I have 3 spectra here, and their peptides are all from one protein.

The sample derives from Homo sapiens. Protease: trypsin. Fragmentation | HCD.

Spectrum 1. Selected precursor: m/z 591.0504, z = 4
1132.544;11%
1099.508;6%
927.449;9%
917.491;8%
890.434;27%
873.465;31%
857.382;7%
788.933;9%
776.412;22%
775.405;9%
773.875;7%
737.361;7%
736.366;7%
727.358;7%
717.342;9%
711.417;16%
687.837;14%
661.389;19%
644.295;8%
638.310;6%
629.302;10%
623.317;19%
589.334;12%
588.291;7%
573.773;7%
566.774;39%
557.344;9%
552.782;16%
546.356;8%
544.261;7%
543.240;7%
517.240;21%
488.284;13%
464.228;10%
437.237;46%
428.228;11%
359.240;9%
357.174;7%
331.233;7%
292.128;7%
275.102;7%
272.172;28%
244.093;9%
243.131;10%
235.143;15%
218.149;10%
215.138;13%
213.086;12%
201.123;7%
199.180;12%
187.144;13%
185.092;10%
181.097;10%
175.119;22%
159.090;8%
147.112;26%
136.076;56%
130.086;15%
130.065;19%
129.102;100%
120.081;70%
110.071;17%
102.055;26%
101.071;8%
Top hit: FKESHFQEVLENPDDSKLAK - very strong
Peak labels:
1132.544;11% b9
1099.508;6% ?
927.449;9% ?
917.491;8% ?
890.434;27% ?
873.465;31% y8
857.382;7% ?
788.933;9% ?
776.412;22% y7
775.405;9% ?
773.875;7% ?
737.361;7% ?
736.366;7% ?
727.358;7% ?
717.342;9% ?
711.417;16% ?
687.837;14% b11²⁺
661.389;19% y6
644.295;8% ?
638.310;6% ?
629.302;10% b5
623.317;19% b10²⁺
589.334;12% ?
588.291;7% ?
573.773;7% ?
566.774;39% b9²⁺
557.344;9% ?
552.782;16% ?
546.356;8% y5
544.261;7% ?
543.240;7% PDDSK internal
517.240;21% b8²⁺
488.284;13% ?
464.228;10% ?
437.237;46% y8²⁺
428.228;11% y8-H2O²⁺
359.240;9% ?
357.174;7% QEV internal
331.233;7% y3
292.128;7% ?
275.102;7% ?
272.172;28% ?
244.093;9% ?
243.131;10% ?
235.143;15% ?
218.149;10% y2
215.138;13% ?
213.086;12% ?
201.123;7% y2-NH3
199.180;12% ?
187.144;13% ?
185.092;10% ?
181.097;10% ?
175.119;22% ?
159.090;8% ?
147.112;26% y1
136.076;56% ?
130.086;15% y1-NH3
130.065;19% ?
129.102;100% y1-H2O
120.081;70% immonium F
110.071;17% immonium H
102.055;26% immonium E
101.071;8% immonium Q

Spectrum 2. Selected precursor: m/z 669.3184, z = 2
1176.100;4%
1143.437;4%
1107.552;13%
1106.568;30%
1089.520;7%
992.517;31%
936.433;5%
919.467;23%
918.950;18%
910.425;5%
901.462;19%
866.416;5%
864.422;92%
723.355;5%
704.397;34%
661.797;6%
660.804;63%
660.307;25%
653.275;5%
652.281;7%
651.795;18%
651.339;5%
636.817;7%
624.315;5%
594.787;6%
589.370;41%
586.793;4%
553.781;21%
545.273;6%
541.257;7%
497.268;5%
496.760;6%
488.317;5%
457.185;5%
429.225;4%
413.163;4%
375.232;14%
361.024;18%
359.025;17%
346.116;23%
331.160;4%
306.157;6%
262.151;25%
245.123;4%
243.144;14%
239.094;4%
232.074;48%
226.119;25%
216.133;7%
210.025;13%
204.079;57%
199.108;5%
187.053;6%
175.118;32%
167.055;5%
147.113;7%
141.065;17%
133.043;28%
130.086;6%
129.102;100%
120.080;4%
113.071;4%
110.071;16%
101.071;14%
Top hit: C(cam)ANKC(cam)DTLLSR - very strong
Peak labels:
1176.100;4% ?
1143.437;4% ?
1107.552;13% ?
1106.568;30% y9
1089.520;7% y9-NH3
992.517;31% y8
936.433;5% ?
919.467;23% ?
918.950;18% ?
910.425;5% ?
901.462;19% ?
866.416;5% ?
864.422;92% y7
723.355;5% ?
704.397;34% y6
661.797;6% ?
660.804;63% precursor-NH3²⁺
660.307;25% precursor-H2O²⁺
653.275;5% ?
652.281;7% ?
651.795;18% ?
651.339;5% ?
636.817;7% ?
624.315;5% ?
594.787;6% ?
589.370;41% y5
586.793;4% ?
553.781;21% y9²⁺
545.273;6% y9-NH3²⁺
541.257;7% ?
497.268;5% ?
496.760;6% y8²⁺
488.317;5% y4
457.185;5% b4-NH3
429.225;4% ?
413.163;4% ?
375.232;14% y3
361.024;18% ?
359.025;17% ?
346.116;23% b3
331.160;4% ?
306.157;6% ?
262.151;25% y2
245.123;4% y2-NH3
243.144;14% NK internal
239.094;4% ?
232.074;48% b2
226.119;25% ?
216.133;7% ?
210.025;13% ?
204.079;57% a2
199.108;5% ?
187.053;6% ?
175.118;32% y1
167.055;5% ?
147.113;7% ?
141.065;17% ?
133.043;28% a1
130.086;6% ?
129.102;100% ?
120.080;4% ?
113.071;4% ?
110.071;16% ?
101.071;14% ?

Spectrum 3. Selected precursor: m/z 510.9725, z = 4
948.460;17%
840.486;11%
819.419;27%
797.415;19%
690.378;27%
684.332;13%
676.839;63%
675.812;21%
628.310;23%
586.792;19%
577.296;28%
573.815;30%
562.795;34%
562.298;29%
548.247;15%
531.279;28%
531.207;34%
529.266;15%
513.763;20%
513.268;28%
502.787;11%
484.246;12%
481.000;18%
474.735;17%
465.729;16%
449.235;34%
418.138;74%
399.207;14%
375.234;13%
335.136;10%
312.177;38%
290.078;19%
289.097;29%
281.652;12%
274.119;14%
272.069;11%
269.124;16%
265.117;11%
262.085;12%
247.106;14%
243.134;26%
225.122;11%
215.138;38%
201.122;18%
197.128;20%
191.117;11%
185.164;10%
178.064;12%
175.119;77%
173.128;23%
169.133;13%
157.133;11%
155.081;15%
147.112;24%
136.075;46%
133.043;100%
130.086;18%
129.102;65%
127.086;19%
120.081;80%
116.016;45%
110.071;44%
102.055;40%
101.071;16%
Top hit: C(cam)QELC(cam)C(cam)ELEELQHHR - very strong
Peak labels:
948.460;17% y7
840.486;11% ?
819.419;27% y6
797.415;19% ?
690.378;27% y5
684.332;13% ?
676.839;63% ?
675.812;21% y10²⁺
628.310;23% ?
586.792;19% y9-H2O²⁺
577.296;28% y4
573.815;30% ?
562.795;34% ?
562.298;29% ?
548.247;15% ?
531.279;28% y8²⁺
531.207;34% ?
529.266;15% ?
513.763;20% ?
513.268;28% ?
502.787;11% ?
484.246;12% ?
481.000;18% ?
474.735;17% y7²⁺
465.729;16% y7-H2O²⁺
449.235;34% y3
418.138;74% b3
399.207;14% ?
375.234;13% ?
335.136;10% ?
312.177;38% y2
290.078;19% ?
289.097;29% b2
281.652;12% ?
274.119;14% ?
272.069;11% b2-NH3
269.124;16% ?
265.117;11% ?
262.085;12% ?
247.106;14% ?
243.134;26% ?
225.122;11% y3²⁺
215.138;38% ?
201.122;18% ?
197.128;20% ?
191.117;11% ?
185.164;10% ?
178.064;12% ?
175.119;77% y1
173.128;23% ?
169.133;13% ?
157.133;11% ?
155.081;15% ?
147.112;24% ?
136.075;46% ?
133.043;100% a1
130.086;18% ?
129.102;65% ?
127.086;19% ?
120.081;80% ?
116.016;45% ?
110.071;44% immonium H
102.055;40% immonium E
101.071;16% immonium Q

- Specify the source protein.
  Coiled-coil domain-containing protein 136 (CCDC136, Q96JN2).

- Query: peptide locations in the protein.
  CQELCCELEELQHHR (317-331), CANKCDTLLSR (532-542), FKESHFQEVLENPDDSKLAK (649-668).

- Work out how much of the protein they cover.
  46 of 1154 residues; coverage 4%.